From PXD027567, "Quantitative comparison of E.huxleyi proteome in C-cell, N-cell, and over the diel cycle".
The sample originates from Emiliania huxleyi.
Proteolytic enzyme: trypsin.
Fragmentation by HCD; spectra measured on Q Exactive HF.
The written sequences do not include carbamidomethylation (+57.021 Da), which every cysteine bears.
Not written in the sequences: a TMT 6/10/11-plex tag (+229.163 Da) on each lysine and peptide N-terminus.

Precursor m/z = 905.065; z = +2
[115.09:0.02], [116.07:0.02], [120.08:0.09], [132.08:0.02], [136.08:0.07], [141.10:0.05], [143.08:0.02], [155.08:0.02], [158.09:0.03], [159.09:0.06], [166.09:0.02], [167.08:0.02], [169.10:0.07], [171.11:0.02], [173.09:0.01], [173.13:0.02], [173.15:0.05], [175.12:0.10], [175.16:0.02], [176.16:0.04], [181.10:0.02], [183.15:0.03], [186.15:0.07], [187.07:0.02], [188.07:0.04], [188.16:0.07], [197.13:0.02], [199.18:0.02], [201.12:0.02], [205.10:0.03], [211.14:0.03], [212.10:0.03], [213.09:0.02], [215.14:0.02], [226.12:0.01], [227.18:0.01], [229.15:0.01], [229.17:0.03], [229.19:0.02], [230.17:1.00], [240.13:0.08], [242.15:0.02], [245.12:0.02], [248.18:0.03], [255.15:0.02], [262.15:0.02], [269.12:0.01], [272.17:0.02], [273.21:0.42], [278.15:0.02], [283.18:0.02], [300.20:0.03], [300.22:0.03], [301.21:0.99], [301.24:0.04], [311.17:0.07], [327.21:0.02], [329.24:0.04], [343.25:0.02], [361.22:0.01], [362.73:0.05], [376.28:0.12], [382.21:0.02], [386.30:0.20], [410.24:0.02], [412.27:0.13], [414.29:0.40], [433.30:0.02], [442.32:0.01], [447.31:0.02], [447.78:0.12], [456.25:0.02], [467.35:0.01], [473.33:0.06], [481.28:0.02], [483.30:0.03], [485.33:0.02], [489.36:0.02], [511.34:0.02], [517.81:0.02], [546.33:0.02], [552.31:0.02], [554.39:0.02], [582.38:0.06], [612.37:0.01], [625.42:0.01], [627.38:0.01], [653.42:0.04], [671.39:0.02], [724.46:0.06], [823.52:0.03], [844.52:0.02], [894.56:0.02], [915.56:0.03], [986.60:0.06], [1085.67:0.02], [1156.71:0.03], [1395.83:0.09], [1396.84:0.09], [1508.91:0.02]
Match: ALPAAAVAASGLLLVSR (secure)
PTMs: only the fixed ones
Elemental formula: C79[13C]4H146N21[15N]O22
Calculated mass: 1808.1087 Da
Residues the ladder does not order: S10-L14
Assigned peaks: int AA-CO (115.09), int PA-CO (141.10), int AA (143.08), y(1)-NH3 (158.09), int PA (169.10), int AV (171.11), y(1) (175.12), int LP-CO (183.15), int LL-CO (199.18), int LP (211.14), int LL (227.18), whole tag (230.17), int PAA (240.13), int AAV (242.15), y(2)-NH3 (245.12), y(2) (262.15), a(1) (273.21), b(1) (301.21), int PAAA (311.17), y(3) (361.22), a(2) (386.30), int PAAAV (410.24), b(2) (414.29), int PAAAVA (481.28), b(3) (511.34), a(4) (554.39), b(4) (582.38), a(5) (625.42), b(5) (653.42), b(6) (724.46), b(7) (823.52), y(8) (844.52), b(8) (894.56), y(9) (915.56), y(10) (986.60), y(11) (1085.67), y(12) (1156.71), y(15) (1395.83), y(15) iso1 (1396.84), y(16) (1508.91)